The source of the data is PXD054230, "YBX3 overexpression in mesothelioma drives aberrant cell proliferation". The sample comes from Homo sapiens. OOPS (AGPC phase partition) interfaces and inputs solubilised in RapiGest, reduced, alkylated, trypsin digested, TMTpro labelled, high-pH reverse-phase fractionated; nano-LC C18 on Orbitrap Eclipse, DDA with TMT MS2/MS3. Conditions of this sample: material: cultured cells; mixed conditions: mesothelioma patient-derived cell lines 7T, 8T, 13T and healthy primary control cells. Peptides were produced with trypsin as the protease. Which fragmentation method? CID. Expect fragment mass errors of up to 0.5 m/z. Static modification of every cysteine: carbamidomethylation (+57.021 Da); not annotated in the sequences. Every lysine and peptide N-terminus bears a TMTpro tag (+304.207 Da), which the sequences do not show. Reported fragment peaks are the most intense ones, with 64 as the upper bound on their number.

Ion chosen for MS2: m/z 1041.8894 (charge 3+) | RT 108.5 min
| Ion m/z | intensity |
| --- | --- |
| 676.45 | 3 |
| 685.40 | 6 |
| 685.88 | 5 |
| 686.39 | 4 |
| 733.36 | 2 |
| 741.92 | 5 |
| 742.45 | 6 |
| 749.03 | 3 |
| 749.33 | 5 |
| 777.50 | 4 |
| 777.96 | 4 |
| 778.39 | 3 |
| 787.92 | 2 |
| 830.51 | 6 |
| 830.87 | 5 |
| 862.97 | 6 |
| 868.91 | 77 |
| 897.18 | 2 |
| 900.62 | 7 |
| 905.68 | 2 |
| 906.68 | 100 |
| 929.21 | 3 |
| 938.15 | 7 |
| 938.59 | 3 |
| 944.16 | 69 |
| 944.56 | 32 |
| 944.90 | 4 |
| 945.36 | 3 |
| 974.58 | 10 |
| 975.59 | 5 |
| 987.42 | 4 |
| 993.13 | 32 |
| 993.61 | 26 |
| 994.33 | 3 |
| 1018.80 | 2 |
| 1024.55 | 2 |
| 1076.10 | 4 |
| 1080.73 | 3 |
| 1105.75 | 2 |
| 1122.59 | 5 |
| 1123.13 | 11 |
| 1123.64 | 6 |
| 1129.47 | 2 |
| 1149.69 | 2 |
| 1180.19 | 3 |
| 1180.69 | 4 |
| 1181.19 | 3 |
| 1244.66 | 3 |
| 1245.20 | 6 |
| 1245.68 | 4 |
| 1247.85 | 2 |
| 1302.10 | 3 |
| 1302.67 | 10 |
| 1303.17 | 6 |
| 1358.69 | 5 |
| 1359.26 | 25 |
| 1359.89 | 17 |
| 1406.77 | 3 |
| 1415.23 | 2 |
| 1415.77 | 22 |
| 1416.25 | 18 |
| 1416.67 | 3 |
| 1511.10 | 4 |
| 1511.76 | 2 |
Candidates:
  AAGEVLEPANLLAEEKDEDLLFE: fairly confident
Modified residues: only the fixed ones
Formula: C127[13C]14H225N27[15N]4O47
Theoretical neutral mass: 3122.6520 Da
Mass error: -1.8 ppm
Intensity explained: 39%
Bonds covered: 9 of 22
Order not fixed by the main ion series: A1-E7, P8-L11, L12-E15, F22-E23
Identified fragments: 974.58 -> b7, 685.40 -> b11 2+, 906.68 -> b15 2+, 1123.13 -> b16 2+, 1180.19 -> b17 2+, 1244.66 -> b18 2+, 1302.67 -> b19 2+, 1358.69 -> b20 2+, 1415.77 -> b21 2+, 868.91 -> y12-H2O 2+, 975.59 -> b7 iso1